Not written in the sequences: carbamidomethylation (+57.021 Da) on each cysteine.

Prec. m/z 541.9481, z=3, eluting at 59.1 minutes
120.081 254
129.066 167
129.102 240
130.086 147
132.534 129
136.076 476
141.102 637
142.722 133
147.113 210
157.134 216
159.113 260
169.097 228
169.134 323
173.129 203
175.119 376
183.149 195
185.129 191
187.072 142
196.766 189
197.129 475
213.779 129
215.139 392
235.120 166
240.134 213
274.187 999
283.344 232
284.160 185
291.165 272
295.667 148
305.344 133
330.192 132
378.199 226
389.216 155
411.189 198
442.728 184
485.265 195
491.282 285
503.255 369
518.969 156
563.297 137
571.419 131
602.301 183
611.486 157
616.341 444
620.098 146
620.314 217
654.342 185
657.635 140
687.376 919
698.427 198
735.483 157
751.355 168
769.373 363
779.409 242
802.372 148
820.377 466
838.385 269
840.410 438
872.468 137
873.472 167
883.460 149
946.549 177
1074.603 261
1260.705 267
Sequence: HPLTGGGMSVALNDVR (high, 99%)
Elemental formula: C68H114N22O22S | Share of listed intensity explained: 32% | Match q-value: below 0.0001 | Protein's organism: Dicentrarchus labrax | Observed mass: 1622.822 Da
Peaks accounted for: 175.119 (y(1)), 235.120 (b(2)), 274.187 (y(2)), 330.192 (b(3)-H2O), 389.216 (y(3)), 503.255 (y(4)), 563.297 (b(6)), 602.301 (b(7)-H2O), 616.341 (y(5)), 620.314 (b(7)), 687.376 (y(6)), 751.355 (b(8)), 820.377 (b(9)-H2O), 838.385 (b(9)), 873.472 (y(8))

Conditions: The sample analysed here came from Dicentrarchus labrax. For digestion, trypsin was used. Tandem mass spectra were obtained on Q Exactive.